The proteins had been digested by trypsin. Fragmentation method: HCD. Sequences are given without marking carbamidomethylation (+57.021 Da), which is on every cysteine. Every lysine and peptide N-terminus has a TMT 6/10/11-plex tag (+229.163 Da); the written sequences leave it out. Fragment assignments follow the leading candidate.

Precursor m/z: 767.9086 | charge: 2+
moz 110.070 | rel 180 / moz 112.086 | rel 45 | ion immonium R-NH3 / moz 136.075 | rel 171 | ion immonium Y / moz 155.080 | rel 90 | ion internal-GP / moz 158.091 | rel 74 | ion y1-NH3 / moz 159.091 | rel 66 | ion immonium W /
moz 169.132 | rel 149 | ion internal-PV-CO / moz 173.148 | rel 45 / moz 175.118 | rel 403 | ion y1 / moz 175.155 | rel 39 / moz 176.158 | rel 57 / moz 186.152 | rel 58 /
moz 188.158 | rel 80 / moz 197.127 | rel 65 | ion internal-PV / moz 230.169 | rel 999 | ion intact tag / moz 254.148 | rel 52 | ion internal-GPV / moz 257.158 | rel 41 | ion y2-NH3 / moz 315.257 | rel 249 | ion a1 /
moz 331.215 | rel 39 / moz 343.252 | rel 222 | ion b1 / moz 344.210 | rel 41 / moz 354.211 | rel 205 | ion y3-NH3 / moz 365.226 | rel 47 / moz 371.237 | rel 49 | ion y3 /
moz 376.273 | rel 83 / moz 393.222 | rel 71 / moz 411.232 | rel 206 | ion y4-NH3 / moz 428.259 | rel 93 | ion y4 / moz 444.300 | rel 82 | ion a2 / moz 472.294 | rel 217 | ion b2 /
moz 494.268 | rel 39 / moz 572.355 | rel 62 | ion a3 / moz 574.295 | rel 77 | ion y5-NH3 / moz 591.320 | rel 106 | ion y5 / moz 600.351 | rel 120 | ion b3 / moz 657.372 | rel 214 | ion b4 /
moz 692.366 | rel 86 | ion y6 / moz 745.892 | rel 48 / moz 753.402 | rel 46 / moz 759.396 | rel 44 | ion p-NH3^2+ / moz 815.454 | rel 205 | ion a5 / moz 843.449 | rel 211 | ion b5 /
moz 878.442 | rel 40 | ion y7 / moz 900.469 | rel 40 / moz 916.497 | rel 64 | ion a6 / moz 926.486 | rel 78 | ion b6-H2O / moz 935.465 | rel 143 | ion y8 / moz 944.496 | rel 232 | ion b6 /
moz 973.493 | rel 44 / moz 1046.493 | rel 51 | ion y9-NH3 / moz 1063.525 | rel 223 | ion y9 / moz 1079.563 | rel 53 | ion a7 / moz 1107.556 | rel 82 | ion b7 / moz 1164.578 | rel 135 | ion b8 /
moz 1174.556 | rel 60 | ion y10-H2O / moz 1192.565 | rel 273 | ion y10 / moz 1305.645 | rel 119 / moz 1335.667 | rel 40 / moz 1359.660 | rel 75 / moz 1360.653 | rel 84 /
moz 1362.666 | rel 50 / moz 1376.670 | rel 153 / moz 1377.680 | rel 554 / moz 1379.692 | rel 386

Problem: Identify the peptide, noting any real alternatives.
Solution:
  IEQGWTYGPVR (99%)

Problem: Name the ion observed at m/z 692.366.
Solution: m/z 692.366 is due to y6, that is, the last 6 residues (TYGPVR), charge 1+.

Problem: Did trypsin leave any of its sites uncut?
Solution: The peptide contains none.